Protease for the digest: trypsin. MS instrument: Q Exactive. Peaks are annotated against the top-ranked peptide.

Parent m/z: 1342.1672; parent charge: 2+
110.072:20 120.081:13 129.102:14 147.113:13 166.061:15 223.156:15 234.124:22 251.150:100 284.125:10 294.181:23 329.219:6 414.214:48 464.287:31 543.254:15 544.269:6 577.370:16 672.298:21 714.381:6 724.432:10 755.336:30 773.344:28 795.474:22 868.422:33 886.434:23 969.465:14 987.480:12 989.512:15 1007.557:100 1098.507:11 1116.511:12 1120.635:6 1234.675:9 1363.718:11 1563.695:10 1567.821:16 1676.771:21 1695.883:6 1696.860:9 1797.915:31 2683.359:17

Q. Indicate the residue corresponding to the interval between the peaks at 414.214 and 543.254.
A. A difference of 129.040 is observed; it matches glutamate (E), residue mass 129.043.

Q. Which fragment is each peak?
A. 147.113 [y(1)] | 294.181 [y(2)] | 464.287 [y(4)] | 577.370 [y(5)] | 724.432 [y(6)] | 795.474 [y(7)] | 1007.557 [y(9)] | 1120.635 [y(10)] | 1234.675 [y(11)] | 1363.718 [y(12)] | 1567.821 [y(14)] | 1696.860 [y(15)] | 1797.915 [y(16)] | 251.150 [b(2)] | 414.214 [b(3)] | 543.254 [b(4)] | 672.298 [b(5)] | 773.344 [b(6)] | 886.434 [b(7)] | 987.480 [b(8)] | 1116.511 [b(9)] | 1563.695 [b(13)] | 1676.771 [b(14)] | 129.102 [y(1)-H2O] | 755.336 [b(6)-H2O] | 868.422 [b(7)-H2O] | 969.465 [b(8)-H2O] | 1098.507 [b(9)-H2O] | 223.156 [a(2)] | 284.125 [internal-PDA] | 110.072 [imm. H] | 120.081 [imm. F]

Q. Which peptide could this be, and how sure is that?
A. LHYEETITEGFENIPDAFLGLFK (0.99)